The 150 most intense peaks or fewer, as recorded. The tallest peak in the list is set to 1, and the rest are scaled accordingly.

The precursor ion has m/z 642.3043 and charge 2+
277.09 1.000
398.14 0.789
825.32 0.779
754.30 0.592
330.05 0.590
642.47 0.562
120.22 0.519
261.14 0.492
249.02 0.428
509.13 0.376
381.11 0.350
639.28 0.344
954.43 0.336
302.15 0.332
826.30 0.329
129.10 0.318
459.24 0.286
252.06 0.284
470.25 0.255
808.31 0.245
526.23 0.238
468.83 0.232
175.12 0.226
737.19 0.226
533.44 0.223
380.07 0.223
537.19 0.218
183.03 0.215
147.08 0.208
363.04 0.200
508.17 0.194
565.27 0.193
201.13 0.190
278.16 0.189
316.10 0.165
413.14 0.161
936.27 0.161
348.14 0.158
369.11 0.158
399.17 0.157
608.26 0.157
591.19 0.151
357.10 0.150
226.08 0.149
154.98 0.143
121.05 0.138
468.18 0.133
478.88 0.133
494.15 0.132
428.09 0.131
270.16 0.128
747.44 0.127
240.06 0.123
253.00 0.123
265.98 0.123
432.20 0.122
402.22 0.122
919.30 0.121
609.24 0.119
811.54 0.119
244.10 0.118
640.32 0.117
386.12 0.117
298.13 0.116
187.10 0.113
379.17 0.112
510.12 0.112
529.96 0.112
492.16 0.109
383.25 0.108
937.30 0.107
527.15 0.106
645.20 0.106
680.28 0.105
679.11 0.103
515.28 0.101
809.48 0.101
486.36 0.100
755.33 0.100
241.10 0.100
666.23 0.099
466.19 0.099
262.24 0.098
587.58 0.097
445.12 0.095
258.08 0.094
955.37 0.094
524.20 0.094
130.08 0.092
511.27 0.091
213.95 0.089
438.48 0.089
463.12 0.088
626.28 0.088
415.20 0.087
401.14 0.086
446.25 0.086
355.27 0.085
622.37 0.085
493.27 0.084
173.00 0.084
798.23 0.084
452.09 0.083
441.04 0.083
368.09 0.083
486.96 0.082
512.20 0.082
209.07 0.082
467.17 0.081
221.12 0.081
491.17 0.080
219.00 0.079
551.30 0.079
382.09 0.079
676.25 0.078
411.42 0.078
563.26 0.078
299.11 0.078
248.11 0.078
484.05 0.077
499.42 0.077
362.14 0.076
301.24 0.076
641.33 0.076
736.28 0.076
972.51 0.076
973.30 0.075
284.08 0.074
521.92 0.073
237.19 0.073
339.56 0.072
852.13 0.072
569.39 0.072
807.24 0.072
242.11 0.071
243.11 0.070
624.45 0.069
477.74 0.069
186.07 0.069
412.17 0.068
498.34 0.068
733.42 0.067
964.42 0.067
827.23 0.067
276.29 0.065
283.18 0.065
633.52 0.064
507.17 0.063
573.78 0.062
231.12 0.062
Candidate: [Ammonia-loss]-QAFEADIQHNK
Confidence in the match: high
Calculated monoisotopic mass: 1282.5942 Da
Mass error: -0.1 ppm
Share of listed intensity explained: 33%
Neutral mass: 1282.594 Da
Annotated peaks: y1-H2O = 129.10, y1 = 147.08, a2 = 154.98, b2 = 183.03, y2-NH3 = 244.10, y2 = 261.14, a3 = 302.15, b3 = 330.05, y3-NH3 = 381.11, y3-NH3 isotope = 382.09, y3 = 398.14, y3 isotope = 399.17, b4-H2O = 441.04, y8 2+ = 477.74, y4-H2O = 508.17, y4 = 526.23, y4 isotope = 527.15, y9 2+ = 551.30, y5 = 639.28, y5 isotope = 640.32, b6 = 645.20, y6-H2O = 736.28, y6 = 754.30, y6 isotope = 755.33, y7-NH3 = 808.31, y7-NH3 isotope = 809.48, y7 = 825.32, y7 isotope = 826.30, y8 = 954.43, y8 isotope = 955.37

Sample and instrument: Biological source: Rattus norvegicus. Ventral tegmental area tissue was lysed in RIPA buffer; 100 µg protein was run on SDS-PAGE, each lane cut into 7 slices, in-gel trypsin digested and C18 desalted. NanoLC-ESI-MS/MS in positive mode on an Orbitrap Fusion Lumos; label-free quantification in Progenesis QI. Data were collected on Orbitrap Fusion Lumos. The fragment scans are low resolution (about ±0.5 m/z).